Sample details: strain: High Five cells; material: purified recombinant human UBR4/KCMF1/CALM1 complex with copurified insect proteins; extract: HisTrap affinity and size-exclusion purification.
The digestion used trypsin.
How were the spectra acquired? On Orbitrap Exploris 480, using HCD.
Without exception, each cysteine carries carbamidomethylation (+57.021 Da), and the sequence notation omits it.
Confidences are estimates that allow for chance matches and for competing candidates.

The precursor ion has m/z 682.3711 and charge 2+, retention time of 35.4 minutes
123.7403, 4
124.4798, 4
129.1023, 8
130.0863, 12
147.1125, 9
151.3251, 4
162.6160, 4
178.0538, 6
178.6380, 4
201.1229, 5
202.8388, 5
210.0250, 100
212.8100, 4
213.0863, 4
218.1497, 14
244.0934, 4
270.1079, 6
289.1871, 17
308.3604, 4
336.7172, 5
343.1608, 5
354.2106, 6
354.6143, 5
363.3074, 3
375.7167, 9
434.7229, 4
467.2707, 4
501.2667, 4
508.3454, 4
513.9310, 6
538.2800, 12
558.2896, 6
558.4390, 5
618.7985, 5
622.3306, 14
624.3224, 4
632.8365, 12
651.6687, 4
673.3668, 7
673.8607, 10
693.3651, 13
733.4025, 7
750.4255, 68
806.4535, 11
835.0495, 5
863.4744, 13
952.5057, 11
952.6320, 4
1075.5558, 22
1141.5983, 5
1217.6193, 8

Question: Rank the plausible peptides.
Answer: VPRNPELGPDAAK (0.99)

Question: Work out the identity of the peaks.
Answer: {"y1": 147.1125, "y2": 218.1497, "y3": 289.1871, "y5": 501.2667, "y6": 558.2896, "y12²⁺": 632.8365, "b4": 467.2707, "b6": 693.3651, "b7": 806.4535, "b8": 863.4744, "b10": 1075.5558, "b10²⁺": 538.2800, "b12": 1217.6193, "y1-H2O": 129.1023, "y1-NH3": 130.0863, "y2-NH3": 201.1229, "y12-NH3²⁺": 624.3224, "p-H2O²⁺": 673.3668, "p-NH3²⁺": 673.8607, "int. GPD": 270.1079}